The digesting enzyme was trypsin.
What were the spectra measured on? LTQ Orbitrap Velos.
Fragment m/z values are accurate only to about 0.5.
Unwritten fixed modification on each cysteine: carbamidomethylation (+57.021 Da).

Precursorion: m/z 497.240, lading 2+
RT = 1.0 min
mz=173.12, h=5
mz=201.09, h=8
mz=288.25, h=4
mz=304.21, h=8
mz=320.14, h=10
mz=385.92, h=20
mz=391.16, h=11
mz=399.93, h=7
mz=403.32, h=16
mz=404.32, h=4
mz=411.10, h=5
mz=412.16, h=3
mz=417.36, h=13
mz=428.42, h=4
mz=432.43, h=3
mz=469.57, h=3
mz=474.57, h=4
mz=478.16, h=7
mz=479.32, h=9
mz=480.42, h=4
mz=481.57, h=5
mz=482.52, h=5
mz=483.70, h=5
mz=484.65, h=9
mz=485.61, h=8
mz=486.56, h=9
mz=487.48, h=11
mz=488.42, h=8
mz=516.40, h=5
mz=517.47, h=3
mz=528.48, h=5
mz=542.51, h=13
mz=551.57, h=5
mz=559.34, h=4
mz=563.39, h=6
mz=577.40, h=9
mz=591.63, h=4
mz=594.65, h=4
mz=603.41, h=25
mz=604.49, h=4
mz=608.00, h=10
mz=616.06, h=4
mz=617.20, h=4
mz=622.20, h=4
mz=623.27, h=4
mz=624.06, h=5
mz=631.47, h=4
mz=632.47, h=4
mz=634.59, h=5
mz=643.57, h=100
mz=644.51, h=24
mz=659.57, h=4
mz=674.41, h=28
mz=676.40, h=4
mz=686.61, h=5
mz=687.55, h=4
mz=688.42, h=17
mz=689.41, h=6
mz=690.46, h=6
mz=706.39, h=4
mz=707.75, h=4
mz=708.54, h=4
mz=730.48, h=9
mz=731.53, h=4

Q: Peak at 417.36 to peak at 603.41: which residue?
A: The observed gap, 186.05, agrees with the residue mass of tryptophan (W), 186.08.

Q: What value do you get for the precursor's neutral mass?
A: A neutral mass of 992.465 Da follows from (m/z − 1.00728) × 2.

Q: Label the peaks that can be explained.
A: y2 +ER (304.21) | y3 +I (417.36) | y4 +W (603.41) | y5 +A (674.41) | b2 +DG (173.12) | b3 +F (320.14) | b4 +A (391.16) | b5 +W (577.40) | b5-18 (559.34) | y4 M+1 (604.49)

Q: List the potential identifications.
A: DGFAWIER (prob. 95%)

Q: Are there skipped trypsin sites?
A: There are none.